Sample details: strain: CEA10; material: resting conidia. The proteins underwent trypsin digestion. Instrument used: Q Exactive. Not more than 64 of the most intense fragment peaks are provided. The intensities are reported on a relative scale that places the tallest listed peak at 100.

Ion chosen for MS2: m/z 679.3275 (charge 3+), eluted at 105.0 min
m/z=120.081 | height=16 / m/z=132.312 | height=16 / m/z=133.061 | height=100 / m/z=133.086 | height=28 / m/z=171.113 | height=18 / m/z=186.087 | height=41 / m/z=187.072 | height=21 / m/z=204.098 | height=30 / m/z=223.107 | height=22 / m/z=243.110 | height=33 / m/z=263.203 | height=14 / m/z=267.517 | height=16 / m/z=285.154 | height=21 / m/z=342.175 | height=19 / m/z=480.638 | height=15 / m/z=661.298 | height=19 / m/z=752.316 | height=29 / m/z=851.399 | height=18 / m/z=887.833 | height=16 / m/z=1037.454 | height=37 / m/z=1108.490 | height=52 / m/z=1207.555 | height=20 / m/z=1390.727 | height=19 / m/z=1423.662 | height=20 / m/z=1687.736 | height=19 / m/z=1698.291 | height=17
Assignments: 133.06 (y1 +N), 204.10 (y2 +A), 752.32 (b7), 851.40 (b8 +V), 1037.45 (b10 +AD), 1108.49 (b11 +A), 1207.56 (b12 +V), 661.30 (b13^2 +N), 186.09 (y2-H2O), 187.07 (y2-NH3), 171.11 (int. VA), 243.11 (int. NAG), 285.15 (int. AVN), 342.18 (int. VNAG)
First choice: DGVDVEHVADAVNAGVLGNAN
P(correct): 0.90
Mods: none; Formula: C84H134N26O33; Monoisotopic mass: 2034.9607 Da; Precursor mass error: +0.0 ppm; Explained intensity: 67%; Cleavages seen: 8 of 20; Protein: Uncharacterized protein (AFUA_4G09310, Q4WPH8); Neutral mass: 2034.961 Da; Termini: one end was not made by the enzyme; Residues whose order the peaks leave open: D1-H7, A9-D10, A14-N19